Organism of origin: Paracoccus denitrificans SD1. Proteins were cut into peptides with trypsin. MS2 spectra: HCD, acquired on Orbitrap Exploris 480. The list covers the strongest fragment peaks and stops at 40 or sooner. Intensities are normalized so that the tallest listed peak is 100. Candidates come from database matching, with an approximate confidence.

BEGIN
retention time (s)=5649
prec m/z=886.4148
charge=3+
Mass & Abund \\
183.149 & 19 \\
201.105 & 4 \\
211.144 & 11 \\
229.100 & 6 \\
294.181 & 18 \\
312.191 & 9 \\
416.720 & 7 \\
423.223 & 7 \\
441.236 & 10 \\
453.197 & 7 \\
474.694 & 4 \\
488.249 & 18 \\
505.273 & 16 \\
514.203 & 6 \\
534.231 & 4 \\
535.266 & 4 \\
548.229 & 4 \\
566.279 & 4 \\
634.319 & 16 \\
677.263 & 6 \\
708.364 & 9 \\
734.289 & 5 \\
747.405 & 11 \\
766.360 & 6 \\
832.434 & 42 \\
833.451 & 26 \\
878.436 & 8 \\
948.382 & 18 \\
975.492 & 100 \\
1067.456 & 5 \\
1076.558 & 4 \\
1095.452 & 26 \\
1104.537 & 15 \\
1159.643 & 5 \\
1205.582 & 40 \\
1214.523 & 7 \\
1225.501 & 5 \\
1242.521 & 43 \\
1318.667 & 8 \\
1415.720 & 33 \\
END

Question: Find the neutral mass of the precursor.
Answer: A neutral mass of 2656.223 Da follows from (m/z − 1.00728) × 3.

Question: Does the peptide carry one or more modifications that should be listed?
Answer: None to report.

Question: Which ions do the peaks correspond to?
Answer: 183.149 internal PI-28, 201.105 internal PM-28, 211.144 internal PI, 229.100 internal PM, 294.181 internal PIT-18, 312.191 internal PIT, 441.236 internal PITE, 474.694 b8(2+), 488.249 y9(2+), 505.273 y5, 514.203 b4, 548.229 b9(2+), 634.319 y6, 677.263 b5, 708.364 y13(2+), 734.289 b6, 747.405 y7, 878.436 y8, 948.382 b8, 975.492 y9, 1067.456 a9, 1095.452 b9, 1104.537 y10, 1205.582 y11, 1214.523 a10, 1225.501 b10-17, 1242.521 b10, 1318.667 y12, 1415.720 y13

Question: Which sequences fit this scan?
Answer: FNHDYGVDFFPITEPMIEGTATR
Estimated confidence: 99%

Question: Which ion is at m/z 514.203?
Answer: The ion at m/z 514.203 is b4, corresponding to the first 4 residues (FNHD), charge 1+.